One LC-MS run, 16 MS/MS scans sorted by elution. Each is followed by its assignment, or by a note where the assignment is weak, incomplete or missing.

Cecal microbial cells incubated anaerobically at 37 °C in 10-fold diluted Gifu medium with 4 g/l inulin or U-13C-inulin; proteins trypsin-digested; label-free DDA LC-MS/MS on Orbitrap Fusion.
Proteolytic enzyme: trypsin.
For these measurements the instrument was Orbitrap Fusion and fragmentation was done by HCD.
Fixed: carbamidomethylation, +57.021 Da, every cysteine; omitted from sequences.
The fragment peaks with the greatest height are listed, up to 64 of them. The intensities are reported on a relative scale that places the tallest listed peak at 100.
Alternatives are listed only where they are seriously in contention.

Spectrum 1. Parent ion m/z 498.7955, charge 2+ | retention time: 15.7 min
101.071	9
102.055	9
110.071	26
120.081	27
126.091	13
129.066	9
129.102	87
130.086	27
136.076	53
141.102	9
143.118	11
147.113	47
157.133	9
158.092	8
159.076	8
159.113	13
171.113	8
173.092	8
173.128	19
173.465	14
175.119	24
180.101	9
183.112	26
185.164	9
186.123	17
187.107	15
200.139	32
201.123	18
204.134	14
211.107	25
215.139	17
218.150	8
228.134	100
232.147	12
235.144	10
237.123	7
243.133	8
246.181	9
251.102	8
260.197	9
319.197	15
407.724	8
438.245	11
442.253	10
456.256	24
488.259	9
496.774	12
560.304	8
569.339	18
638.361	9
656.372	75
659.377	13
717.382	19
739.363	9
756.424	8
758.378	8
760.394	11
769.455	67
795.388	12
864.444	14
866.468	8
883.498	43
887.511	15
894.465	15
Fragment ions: 147.113 y(1) +K; 218.150 y(2) +A; 319.197 y(3) +T; 456.256 y(4) +H; 569.339 y(5) +I; 656.372 y(6) +S; 769.455 y(7) +I; 883.498 y(8) +N; 442.253 y(8)++; 228.134 b(2) +IN; 129.102 y(1)-H2O; 130.086 y(1)-NH3; 201.123 y(2)-NH3; 438.245 y(4)-H2O; 638.361 y(6)-H2O; 866.468 y(8)-NH3; 211.107 b(2)-NH3; 200.139 a(2); 173.092 internal TA; 110.071 immonium H
Possible identities:
1. INISIHTAK - firm, 99%
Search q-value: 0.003
Neutral mass: 995.576 Da

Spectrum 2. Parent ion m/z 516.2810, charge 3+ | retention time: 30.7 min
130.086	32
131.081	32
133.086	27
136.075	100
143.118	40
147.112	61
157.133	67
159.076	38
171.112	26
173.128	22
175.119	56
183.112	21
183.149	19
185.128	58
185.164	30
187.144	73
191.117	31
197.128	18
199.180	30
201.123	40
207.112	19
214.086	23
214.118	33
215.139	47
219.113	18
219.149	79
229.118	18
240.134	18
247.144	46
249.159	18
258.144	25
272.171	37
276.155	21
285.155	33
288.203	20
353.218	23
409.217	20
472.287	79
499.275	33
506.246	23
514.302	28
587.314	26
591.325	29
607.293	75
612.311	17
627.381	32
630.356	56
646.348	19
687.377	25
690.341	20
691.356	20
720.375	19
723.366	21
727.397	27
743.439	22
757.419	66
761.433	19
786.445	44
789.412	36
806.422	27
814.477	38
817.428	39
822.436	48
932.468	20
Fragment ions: 147.112 y(1) +K; 276.155 y(2) +E; 506.246 y(4) +TE; 607.293 y(5) +T; 720.375 y(6) +L; 817.428 y(7) +P; 409.217 y(7)++; 727.397 b(6); 130.086 y(1)-NH3; 258.144 y(2)-H2O; 353.218 b(3)-H2O
Possible identities:
1. LKEIQDPLTTEEK at M+3 - firm, 99%
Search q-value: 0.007
Neutral mass: 1545.821 Da (M+3 peak)

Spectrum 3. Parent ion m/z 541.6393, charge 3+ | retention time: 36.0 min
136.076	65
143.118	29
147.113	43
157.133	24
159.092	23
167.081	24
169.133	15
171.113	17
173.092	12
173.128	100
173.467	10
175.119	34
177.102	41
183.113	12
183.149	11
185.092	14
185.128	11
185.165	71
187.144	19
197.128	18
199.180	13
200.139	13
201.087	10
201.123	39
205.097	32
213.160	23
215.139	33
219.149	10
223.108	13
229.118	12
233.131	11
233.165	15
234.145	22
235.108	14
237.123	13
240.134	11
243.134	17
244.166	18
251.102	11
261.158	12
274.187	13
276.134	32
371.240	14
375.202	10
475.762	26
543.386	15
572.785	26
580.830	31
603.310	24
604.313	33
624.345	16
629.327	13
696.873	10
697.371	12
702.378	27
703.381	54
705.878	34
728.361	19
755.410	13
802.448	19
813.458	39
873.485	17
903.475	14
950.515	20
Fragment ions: 175.119 y(1) +R; 274.187 y(2) +V; 371.240 y(3) +P; 813.458 y(8); 950.515 y(9) +H; 475.762 y(9)++; 580.830 y(11)++ +PL; 624.345 y(12)++ +S; 705.878 y(13)++ +Y; 755.410 y(14)++ +V; 213.160 b(2) +IV; 696.873 y(13)-H2O++; 697.371 y(13)-NH3++; 185.165 a(2); 136.076 immonium Y
Possible identities:
1. IVYSPLHGTGNIPVR - firm, 99%
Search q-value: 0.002
Neutral mass: 1621.896 Da
Termini: one end was not made by the enzyme

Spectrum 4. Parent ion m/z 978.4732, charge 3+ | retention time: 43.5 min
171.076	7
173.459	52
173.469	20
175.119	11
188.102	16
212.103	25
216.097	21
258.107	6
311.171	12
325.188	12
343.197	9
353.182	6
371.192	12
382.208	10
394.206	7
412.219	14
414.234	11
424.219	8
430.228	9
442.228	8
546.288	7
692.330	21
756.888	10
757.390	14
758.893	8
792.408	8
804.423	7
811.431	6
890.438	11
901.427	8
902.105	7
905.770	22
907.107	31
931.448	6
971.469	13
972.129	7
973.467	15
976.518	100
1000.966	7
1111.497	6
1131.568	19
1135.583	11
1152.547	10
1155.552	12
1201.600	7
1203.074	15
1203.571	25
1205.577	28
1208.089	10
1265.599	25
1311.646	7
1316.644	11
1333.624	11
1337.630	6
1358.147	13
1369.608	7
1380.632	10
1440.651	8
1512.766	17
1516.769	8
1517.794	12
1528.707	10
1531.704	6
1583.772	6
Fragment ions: 175.119 y(1) +R; 546.288 y(4) +EIE; 1333.624 y(11); 1000.966 y(19)++; 1152.547 y(22)++ +GFV; 1203.074 y(23)++ +T; 1358.147 y(26)++ +PNV; 905.770 y(26)+++; 216.097 b(2) +NT; 931.448 b(20)-NH3++; 188.102 a(2); 971.469 precursor-H2O+++; 1203.571 y(23)++ M+1
Possible identities:
1. NTPNVTGFVGSHGGGSKPSPLYDDEIER at M+3 - good, 90%
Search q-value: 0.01
Neutral mass: 2932.398 Da (M+3 peak)

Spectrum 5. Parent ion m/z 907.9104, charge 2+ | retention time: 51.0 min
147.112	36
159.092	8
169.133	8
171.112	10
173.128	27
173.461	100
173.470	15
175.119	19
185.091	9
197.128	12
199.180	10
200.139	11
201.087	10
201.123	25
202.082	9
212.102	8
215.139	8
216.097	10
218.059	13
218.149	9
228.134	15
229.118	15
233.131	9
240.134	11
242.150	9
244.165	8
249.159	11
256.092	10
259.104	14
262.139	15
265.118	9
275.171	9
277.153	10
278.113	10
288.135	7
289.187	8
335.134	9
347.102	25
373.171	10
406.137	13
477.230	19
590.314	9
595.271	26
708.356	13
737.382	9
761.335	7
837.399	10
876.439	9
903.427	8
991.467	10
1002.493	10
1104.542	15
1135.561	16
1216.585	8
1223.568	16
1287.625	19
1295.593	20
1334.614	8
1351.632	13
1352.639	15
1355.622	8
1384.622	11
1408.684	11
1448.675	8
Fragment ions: 147.112 y(1) +K; 262.139 y(2) +D; 595.271 y(5) +GFE; 708.356 y(6) +I; 837.399 y(7) +E; 1135.561 y(10) +GLQ; 1295.593 y(11) +C; 1408.684 y(12) +I; 202.082 b(2) +SN; 259.104 b(3) +G; 406.137 b(4) +M[Oxidation]; 373.171 y(3)-H2O
Possible identities:
1. SNGM[Oxidation]ICGLQEIGFEDK at M+1 - firm, 99%
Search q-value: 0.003
Neutral mass: 1813.806 Da (M+1 peak)

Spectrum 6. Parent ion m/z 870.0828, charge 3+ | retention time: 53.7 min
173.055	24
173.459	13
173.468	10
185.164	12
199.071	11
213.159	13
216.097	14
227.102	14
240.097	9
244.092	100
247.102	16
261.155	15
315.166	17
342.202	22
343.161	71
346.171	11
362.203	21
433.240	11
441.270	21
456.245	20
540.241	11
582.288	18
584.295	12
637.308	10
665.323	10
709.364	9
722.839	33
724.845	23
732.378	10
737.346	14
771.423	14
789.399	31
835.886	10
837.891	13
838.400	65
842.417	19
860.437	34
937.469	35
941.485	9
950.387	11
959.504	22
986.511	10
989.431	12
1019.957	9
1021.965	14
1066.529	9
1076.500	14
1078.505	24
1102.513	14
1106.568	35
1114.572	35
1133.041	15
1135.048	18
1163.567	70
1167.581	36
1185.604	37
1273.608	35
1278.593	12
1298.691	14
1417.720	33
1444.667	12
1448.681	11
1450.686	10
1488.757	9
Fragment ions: 261.155 y(2) +NK; 362.203 y(3) +T; 433.240 y(4) +A; 838.400 y(8); 937.469 y(9) +V; 1163.567 y(11) +PE; 582.288 y(11)++; 1278.593 y(12) +D; 1019.957 y(18)++; 1076.500 y(19)++ +L; 1133.041 y(20)++ +I; 173.055 b(2) +DG; 244.092 b(3) +A; 343.161 b(4) +V; 456.245 b(5) +I; 665.323 b(12)++; 1444.667 b(13) +D; 722.839 b(13)++; 835.886 b(15)++ +PE; 216.097 a(3); 315.166 a(4); 185.164 internal VI-CO; 213.159 internal VI; 227.102 internal PE; 342.202 internal ILD; 441.270 internal VILD
Possible identities:
1. DGAVILDHLEHEDPEVGYNAATNK at M+1 - firm, 99%
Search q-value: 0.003
Neutral mass: 2607.227 Da (M+1 peak)

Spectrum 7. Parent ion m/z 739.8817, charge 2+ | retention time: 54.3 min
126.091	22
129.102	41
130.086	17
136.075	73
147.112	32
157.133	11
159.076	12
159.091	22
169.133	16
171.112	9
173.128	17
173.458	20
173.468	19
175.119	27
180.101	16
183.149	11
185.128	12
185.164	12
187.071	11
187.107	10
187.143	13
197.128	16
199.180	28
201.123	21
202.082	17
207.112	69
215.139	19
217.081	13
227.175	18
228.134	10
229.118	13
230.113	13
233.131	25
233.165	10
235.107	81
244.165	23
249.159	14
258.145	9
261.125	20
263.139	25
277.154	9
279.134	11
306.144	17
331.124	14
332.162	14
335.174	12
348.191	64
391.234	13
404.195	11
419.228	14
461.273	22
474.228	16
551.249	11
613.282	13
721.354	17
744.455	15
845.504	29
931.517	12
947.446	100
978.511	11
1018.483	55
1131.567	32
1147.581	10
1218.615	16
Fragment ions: 147.112 y(1) +K; 335.174 y(3) +GM; 551.249 y(5) +TD; 721.354 y(7) +GL; 947.446 y(9) +PQ[Deamidated]; 474.228 y(9)++; 1018.483 y(10) +A; 1131.567 y(11) +L; 235.107 b(2) +AY; 348.191 b(3) +I; 461.273 b(4) +L; 129.102 y(1)-H2O; 130.086 y(1)-NH3; 261.125 y(2)-NH3; 207.112 a(2); 157.133 internal LA-CO; 159.076 internal Q[Deamidated]G-CO; 171.112 internal GL; 185.128 internal LA; 187.071 internal Q[Deamidated]G; 187.143 internal LT-CO; 197.128 internal LT-H2O; 199.180 internal IL-CO; 215.139 internal LT; 217.081 internal TD; 227.175 internal IL; 249.159 internal YI-CO; 277.154 internal YI; 613.282 internal PQ[Deamidated]GLTD; 136.075 immonium Y
Possible identities:
1. AYILAPQ[Deamidated]GLTDGMK - firm, 98%
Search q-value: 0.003
Neutral mass: 1477.749 Da

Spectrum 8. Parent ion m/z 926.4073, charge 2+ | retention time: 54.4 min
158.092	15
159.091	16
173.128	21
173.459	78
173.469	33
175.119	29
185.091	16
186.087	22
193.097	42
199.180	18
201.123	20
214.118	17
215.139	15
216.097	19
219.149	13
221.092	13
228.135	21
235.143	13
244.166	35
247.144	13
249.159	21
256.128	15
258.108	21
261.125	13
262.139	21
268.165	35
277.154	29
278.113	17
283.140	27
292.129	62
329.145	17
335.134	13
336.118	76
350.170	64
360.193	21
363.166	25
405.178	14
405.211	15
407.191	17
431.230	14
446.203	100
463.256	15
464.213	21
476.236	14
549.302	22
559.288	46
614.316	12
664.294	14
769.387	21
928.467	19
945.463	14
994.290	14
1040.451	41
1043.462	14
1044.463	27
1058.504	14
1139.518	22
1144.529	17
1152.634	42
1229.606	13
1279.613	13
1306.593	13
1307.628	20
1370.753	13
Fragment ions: 262.139 y(2) +DK; 476.236 y(4) +VD; 1040.451 y(9); 1139.518 y(10) +V; 221.092 b(2) +GY; 336.118 b(3) +D; 193.097 a(2)
Possible identities:
1. GYDVNYVSNFTDVDDK at M+1 - fair, 70%
2. anything else - speculative, 30%
Neutral mass: 1850.800 Da (M+1 peak)

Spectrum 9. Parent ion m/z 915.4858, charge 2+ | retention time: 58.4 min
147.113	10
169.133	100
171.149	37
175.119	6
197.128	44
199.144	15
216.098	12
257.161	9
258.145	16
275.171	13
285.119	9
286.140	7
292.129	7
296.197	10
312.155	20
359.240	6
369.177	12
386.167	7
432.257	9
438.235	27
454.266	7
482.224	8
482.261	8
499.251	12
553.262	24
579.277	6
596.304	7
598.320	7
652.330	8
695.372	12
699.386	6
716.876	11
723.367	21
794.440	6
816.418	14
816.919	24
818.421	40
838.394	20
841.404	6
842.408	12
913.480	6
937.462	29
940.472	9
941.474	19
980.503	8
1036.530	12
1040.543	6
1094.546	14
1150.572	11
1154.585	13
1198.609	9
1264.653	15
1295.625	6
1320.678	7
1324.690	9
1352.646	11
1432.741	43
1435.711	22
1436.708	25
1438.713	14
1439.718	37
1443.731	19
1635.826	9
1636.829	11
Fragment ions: 147.113 y(1) +K; 275.171 y(2) +Q; 438.235 y(3) +Y; 553.262 y(4) +D; 652.330 y(5) +V; 723.367 y(6) +A; 838.394 y(7) +D; 937.462 y(8) +V; 1036.530 y(9) +V; 1150.572 y(10) +N; 1320.678 y(12) +GL; 1435.711 y(13) +N[Deamidated]; 816.418 y(15)++ +PV; 199.144 b(2) +VV; 296.197 b(3) +P; 794.440 b(8); 257.161 y(2)-H2O; 258.145 y(2)-NH3; 171.149 a(2); 286.140 internal N[Deamidated]GL; 312.155 internal PVN[Deamidated]; 369.177 internal PVN[Deamidated]G; 482.261 internal PVN[Deamidated]GL; 596.304 internal PVN[Deamidated]GLN; 816.919 y(15)++ M+1; 1436.708 y(13) M+1
Possible identities:
1. VVPVN[Deamidated]GLNVVDAVDYQK - firm, 99%
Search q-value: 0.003
Neutral mass: 1828.957 Da

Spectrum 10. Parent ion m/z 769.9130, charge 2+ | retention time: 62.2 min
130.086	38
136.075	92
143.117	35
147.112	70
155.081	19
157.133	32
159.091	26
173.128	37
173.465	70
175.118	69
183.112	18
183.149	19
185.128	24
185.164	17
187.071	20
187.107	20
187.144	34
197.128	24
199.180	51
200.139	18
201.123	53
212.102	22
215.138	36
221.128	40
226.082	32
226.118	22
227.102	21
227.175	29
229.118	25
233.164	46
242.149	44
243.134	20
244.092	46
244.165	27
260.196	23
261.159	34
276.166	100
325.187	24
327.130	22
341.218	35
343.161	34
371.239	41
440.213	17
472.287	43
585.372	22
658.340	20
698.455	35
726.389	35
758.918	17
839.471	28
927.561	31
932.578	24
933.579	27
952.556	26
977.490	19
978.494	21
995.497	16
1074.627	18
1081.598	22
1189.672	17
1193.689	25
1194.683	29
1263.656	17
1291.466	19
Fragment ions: 175.118 y(1) +R; 276.166 y(2) +T; 726.389 y(6); 839.471 y(7) +L; 952.556 y(8) +I; 1081.598 y(9) +E; 1194.683 y(10) +L; 244.092 b(3) +N[Deamidated]GA; 1263.656 b(12); 226.082 b(3)-H2O; 327.130 b(4)-H2O; 440.213 b(5)-H2O
Possible identities:
1. N[Deamidated]GATLEILHVVDTR - good, 95%
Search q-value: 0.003
Neutral mass: 1537.811 Da

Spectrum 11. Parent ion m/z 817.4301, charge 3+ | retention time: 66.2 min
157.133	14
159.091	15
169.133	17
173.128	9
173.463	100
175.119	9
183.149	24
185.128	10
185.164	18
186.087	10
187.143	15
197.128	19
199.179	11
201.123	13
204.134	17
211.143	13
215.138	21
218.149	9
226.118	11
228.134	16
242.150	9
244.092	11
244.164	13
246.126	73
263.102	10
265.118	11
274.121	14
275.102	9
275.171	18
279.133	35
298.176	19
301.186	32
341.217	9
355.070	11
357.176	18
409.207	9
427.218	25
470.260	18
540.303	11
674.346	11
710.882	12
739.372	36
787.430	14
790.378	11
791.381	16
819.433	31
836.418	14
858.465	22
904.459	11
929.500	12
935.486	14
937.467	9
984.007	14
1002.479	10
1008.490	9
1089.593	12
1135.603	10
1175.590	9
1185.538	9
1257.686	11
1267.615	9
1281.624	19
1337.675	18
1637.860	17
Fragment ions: 204.134 y(2) +GK; 275.171 y(3) +A; 674.346 y(7); 787.430 y(8) +I; 858.465 y(9) +A; 929.500 y(10) +A
Possible identities:
1. AAYDGTLAIDKDVANAAIDNAVAGK at M+3 - tentative, 60%
2. AAYDGTLAIDKDVAN[Deamidated]AAIDNAVAGK at M+2 - speculative, 30%
Deamidation and a 13C precursor both add about 1 Da.
Neutral mass: 2449.268 Da (M+3 peak)

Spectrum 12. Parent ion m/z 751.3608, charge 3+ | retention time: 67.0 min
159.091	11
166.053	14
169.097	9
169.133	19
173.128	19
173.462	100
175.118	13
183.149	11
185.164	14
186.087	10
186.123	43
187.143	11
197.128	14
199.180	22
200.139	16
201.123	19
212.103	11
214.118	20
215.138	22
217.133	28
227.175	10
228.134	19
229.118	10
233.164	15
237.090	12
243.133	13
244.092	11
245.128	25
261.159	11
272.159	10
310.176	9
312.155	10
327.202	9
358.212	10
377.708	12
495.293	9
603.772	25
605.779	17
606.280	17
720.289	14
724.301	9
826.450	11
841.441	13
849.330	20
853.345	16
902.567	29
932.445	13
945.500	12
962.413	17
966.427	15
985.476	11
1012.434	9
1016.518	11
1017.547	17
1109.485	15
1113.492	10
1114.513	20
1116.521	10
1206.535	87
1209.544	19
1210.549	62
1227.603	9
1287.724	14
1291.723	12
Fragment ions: 175.118 y(1) +R; 720.289 y(6); 849.330 y(7) +E; 962.413 y(8) +L; 1109.485 y(9) +F; 1206.535 y(10) +P; 603.772 y(10)++; 228.134 b(2) +QV; 327.202 b(3) +V; 932.445 b(9); 310.176 b(3)-NH3; 495.293 b(5)-H2O; 200.139 a(2); 358.212 internal IPF
Possible identities:
1. QVVSVTSACIPFLENDDSNR at M+1 - good, 90%
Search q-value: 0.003
Neutral mass: 2251.061 Da (M+1 peak)

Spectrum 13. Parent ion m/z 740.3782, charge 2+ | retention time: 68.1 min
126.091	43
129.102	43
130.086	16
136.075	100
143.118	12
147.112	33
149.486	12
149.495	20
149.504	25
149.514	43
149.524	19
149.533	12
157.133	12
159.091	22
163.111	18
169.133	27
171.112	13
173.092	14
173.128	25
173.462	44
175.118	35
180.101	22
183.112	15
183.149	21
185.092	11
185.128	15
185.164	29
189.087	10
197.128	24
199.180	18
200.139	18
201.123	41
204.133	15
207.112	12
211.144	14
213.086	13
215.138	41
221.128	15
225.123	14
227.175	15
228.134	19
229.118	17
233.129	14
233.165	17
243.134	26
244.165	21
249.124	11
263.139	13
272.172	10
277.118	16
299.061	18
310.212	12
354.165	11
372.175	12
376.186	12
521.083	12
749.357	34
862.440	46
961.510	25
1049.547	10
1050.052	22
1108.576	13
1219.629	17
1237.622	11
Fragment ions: 175.118 y(1) +R; 272.172 y(2) +P; 749.357 y(6); 862.440 y(7) +I; 961.510 y(8) +V; 1108.576 y(9) +F; 1237.622 y(10) +E; 243.134 b(2) +EI; 372.175 b(3) +E; 225.123 b(2)-H2O; 354.165 b(3)-H2O; 215.138 a(2); 376.186 internal EFV
Possible identities:
1. EIEFVISEFNPR - firm, 99%
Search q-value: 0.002
Neutral mass: 1478.742 Da
Termini: one end was not made by the enzyme

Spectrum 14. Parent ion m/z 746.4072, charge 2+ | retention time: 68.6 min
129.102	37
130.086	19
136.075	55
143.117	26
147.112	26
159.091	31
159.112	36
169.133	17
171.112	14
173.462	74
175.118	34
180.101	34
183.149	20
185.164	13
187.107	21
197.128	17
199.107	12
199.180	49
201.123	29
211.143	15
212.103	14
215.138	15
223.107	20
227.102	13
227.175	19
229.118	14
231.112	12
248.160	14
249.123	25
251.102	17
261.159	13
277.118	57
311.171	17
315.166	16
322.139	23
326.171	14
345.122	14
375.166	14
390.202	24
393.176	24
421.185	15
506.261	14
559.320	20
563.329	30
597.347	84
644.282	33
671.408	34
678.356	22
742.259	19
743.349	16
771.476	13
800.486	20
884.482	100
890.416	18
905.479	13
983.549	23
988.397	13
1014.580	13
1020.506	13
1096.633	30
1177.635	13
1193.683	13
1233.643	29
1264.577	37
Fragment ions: 175.118 y(1) +R; 884.482 y(8); 983.549 y(9) +V; 1096.633 y(10) +L; 251.102 b(2) +SY; 322.139 b(3) +A; 393.176 b(4) +A; 506.261 b(5) +L; 375.166 b(4)-H2O; 223.107 a(2); 326.171 internal VPE; 136.075 immonium Y
Possible identities:
1. SYAALVPELAEAVR at M+3 - fair, 65%
2. anything else - speculative, 35%
Neutral mass: 1490.800 Da (M+3 peak)

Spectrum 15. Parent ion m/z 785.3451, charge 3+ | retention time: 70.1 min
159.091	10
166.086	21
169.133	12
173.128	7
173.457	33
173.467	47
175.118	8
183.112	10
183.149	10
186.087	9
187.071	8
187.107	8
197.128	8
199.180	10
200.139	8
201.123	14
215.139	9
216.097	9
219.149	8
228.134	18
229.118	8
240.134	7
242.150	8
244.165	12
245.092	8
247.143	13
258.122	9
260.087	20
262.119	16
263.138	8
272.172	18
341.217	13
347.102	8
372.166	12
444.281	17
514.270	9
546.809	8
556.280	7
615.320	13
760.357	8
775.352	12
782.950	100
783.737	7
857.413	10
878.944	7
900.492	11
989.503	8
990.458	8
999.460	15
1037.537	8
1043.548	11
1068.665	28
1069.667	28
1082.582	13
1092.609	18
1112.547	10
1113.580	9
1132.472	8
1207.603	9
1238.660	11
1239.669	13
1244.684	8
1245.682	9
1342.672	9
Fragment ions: 175.118 y(1) +R; 272.172 y(2) +P; 514.270 y(5) +GAN; 615.320 y(6) +T; 775.352 y(7) +C; 1132.472 y(10) +NDQ; 760.357 b(7)
Possible identities:
1. ATLDEMVENAFNDQCTGANPR at M+1 - good, 90%
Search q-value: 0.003
Neutral mass: 2353.013 Da (M+1 peak)

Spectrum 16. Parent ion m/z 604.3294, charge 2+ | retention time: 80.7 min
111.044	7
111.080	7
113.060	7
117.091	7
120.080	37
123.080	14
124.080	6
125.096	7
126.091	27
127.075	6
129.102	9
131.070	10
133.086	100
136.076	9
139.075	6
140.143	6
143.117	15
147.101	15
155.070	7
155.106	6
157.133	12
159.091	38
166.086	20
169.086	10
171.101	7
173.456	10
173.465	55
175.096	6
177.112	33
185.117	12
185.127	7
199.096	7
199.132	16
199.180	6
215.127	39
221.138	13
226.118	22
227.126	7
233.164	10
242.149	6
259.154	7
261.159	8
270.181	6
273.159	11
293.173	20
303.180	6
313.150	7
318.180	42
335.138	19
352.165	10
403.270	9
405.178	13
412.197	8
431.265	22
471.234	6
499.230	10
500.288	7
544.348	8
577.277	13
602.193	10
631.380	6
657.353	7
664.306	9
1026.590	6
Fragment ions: 166.086 y(1) +F; 352.165 y(2) +W; 577.277 y(4) +PQ; 664.306 y(5) +S; 318.180 b(3) +AVF; 431.265 b(4) +I; 544.348 b(5) +I; 631.380 b(6) +S; 143.117 a(2); 403.270 a(4); 313.150 internal SPQ; 412.197 internal PQW; 499.230 internal SPQW; 120.080 immonium F; 159.091 immonium W
Possible identities:
1. AVFIISPQWF - firm, 99%
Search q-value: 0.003
Neutral mass: 1206.644 Da
Termini: one end was not made by the enzyme